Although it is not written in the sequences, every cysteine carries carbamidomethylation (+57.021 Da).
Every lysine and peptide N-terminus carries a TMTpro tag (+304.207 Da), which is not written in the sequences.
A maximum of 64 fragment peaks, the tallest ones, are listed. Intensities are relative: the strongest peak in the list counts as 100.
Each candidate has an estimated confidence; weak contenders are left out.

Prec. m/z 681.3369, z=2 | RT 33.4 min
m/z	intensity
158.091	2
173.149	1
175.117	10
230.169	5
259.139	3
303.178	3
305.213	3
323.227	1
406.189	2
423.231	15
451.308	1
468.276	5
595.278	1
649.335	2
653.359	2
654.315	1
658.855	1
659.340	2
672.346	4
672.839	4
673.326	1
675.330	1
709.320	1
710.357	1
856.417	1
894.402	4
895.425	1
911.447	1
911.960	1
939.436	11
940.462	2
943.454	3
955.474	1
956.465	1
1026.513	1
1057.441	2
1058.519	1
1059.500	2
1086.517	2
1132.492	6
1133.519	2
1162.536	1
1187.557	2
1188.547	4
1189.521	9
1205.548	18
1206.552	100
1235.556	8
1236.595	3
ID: YGQNGDFTR
Chance of being right: 99%
Other possibilities: none
Modifications: only the fixed ones
Formula: C53[13C]7H89N15[15N]2O19
Theoretical neutral mass: 1360.6696 Da
Error: -7.6 ppm
Explained intensity: 24%
Cleavages seen: 6 of 8
Measured neutral mass: 1360.659 Da
Order not shown by the fragments: G2-Q3, G5-D6
Fragment matches: y_1-17 at 158.091 | y_1 at 175.117 | y_2-17 at 259.139 | whole tag at 305.213 | y_3 at 423.231 | b_1 at 468.276 | y_5 at 595.278 | b_3 at 653.359 | y_6 at 709.320 | y_8 at 894.402 | a_6 at 911.447 | b_6 at 939.436 | a_7 at 1058.519 | b_7 at 1086.517 | b_8 at 1187.557

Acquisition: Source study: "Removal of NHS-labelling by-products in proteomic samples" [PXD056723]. Organisms in this study: Homo sapiens and Bos taurus. Recorded for this sample: strain: Expi293; material: cell line tryptic peptides; treatment: Tris quench. Protease used: trypsin. Instrument used: Orbitrap Ascend. Fragmentation used: HCD.